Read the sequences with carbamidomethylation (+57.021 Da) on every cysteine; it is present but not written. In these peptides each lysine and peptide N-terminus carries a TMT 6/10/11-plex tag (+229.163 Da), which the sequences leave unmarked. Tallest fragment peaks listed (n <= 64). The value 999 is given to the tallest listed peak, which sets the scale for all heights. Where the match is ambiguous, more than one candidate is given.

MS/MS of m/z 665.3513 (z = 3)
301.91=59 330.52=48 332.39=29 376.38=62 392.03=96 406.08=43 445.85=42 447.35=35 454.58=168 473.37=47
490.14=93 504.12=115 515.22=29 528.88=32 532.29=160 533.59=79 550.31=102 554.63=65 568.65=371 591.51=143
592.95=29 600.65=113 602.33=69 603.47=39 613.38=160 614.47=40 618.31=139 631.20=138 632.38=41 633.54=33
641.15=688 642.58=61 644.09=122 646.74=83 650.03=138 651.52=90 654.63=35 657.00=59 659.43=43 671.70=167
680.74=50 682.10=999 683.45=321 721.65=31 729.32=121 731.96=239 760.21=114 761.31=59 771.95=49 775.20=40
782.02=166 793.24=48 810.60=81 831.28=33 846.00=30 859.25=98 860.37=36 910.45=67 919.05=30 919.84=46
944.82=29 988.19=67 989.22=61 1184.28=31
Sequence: RYNFPVEVEVPMER - confident
Formula: C87[13C]4H141N22[15N]O25S
Precursor mass error: +1.3 ppm
Intensity explained: 40%
Bond coverage: 9 of 13
Taxon: Homo sapiens
Precursor neutral mass: 1993.032 Da
Order not fixed by the main ion series: R1-F4, P11-M12
Fragment assignments: 631.20 y5 | 760.21 y6 | 859.25 y7 | 592.95 y10^2 | 454.58 b5^2 | 504.12 b6^2 | 568.65 b7^2 | 618.31 b8^2 | 682.10 b9^2 | 731.96 b10^2 | 846.00 b12^2 | 910.45 b13^2 | 532.29 y4 or b2-NH3 | 632.38 y5 M+1 | 761.31 y6 M+1 | 860.37 y7 M+1

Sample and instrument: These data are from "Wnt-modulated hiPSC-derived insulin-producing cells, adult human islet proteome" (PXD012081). The sample originates from Homo sapiens. Sample details: run type: fraction series; material: hiPSC-derived pancreatic endocrine cells and adult pancreatic islets (mixed in TMT pool); extract: basic pH reversed-phase peptide fraction. Digested with trypsin. Spectra from Orbitrap Fusion, fragmentation method CID. Fragments were measured at unit resolution, so match them within 0.5 m/z.